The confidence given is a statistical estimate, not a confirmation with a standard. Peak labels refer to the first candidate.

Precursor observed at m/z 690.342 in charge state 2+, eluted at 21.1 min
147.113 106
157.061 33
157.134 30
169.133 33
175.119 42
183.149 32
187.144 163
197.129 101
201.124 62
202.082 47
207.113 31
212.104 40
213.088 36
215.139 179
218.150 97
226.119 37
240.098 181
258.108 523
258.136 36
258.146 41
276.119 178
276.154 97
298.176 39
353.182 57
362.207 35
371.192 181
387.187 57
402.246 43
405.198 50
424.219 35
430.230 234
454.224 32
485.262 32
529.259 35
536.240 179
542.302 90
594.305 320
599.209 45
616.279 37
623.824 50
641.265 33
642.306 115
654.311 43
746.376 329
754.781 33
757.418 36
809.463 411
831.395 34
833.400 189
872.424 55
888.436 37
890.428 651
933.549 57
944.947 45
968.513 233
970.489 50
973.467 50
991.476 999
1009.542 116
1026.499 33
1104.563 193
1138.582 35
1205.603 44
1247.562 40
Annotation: y1 +K 147.11, y2 +E 276.15, y3 +E 405.20, y4 +M 536.24, y6 +PI 746.38, y7 +S 833.40, y8 +G 890.43, y9 +T 991.48, y10 +L 1104.56, y11 +T 1205.60, b3 +SST 276.12, y2-H2O 258.15, y3-H2O 387.19, y8-H2O 872.42, y9-H2O 973.47, y11-H2O 2+ 594.31, b2-H2O 157.06, b3-H2O 258.11, b4-H2O 371.19, b6-H2O 529.26, internal-TL-CO 187.14, internal-TL-H2O 197.13, internal-TL 215.14, internal-SPI 298.18
ID: SSTLTGSPIMEEK 0.99
Mods: none
Intensity explained: 64%
Cleavages seen: 10 of 12
Source protein: Angiomotin (AMOT, Q4VCS5)
Residues: 802-814
Species: Homo sapiens
Measured neutral mass: 1378.669 Da
Order not shown by the fragments: P8-I9

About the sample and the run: The specimen is from Homo sapiens. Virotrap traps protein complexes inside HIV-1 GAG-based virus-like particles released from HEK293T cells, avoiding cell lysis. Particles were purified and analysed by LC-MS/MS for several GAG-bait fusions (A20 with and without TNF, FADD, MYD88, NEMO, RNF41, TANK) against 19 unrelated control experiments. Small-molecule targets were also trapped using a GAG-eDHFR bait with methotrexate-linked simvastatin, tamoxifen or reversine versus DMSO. Sample details: strain: HEK293T; material: virus-like particles; genotype: GAG-NEMO (IKBKG) bait. Ion dissociation was performed by HCD.